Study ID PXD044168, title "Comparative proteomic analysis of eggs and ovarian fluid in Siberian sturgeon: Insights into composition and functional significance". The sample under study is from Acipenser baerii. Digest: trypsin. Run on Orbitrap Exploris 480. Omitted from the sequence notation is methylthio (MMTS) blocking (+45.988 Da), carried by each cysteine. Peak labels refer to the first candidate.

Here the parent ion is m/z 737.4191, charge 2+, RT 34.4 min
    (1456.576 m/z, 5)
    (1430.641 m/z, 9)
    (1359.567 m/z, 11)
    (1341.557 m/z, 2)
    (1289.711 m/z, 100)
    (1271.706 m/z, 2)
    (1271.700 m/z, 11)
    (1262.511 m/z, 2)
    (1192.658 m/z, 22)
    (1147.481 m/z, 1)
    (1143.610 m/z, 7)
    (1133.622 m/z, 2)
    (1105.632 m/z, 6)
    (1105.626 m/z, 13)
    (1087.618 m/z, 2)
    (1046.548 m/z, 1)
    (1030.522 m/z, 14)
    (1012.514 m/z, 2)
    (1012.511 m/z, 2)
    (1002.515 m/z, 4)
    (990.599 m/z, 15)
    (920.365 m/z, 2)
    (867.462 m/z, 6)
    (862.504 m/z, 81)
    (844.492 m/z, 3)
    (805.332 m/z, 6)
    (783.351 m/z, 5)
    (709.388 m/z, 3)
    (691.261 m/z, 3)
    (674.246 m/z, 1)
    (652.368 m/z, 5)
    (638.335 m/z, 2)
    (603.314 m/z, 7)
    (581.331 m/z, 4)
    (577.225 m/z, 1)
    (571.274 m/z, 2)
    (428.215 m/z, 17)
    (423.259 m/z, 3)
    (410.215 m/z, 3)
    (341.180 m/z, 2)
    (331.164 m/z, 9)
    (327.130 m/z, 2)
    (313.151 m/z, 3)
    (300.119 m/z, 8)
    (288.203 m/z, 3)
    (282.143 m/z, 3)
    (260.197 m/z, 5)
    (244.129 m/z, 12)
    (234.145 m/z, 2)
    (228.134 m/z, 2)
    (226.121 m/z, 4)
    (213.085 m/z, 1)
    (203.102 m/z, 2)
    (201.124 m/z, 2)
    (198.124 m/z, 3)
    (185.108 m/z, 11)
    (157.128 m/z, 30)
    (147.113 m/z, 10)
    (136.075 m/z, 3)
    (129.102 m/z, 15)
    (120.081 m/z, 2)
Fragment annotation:
mz,ion
147.113,y1
260.197,y2
423.259,y3
581.331,y5
652.368,y6
862.504,y8
990.599,y9
1105.626,y10
1192.658,y11
1289.711,y12
709.388,b7
129.102,y1-H2O
844.492,y8-H2O
1087.618,y10-H2O
1271.700,y12-H2O
244.129,int(N(+0.98)K)
300.119,int(PSN(+0.98))
313.151,int(SN(+0.98)K-H2O)
331.164,int(SN(+0.98)K)
341.180,int(N(+0.98)KP)
428.215,int(PSN(+0.98)K)
603.314,int(PLASAY)
136.075,immonium Y
Peptide: AIPSN(+0.98)KPLASAYIK [99%]
Mods: deamidation on N5 | Matched intensity: 67% | Backbone bonds with an ion: 11 of 13 | Residues whose order the peaks leave open: A1-I2, S10-A11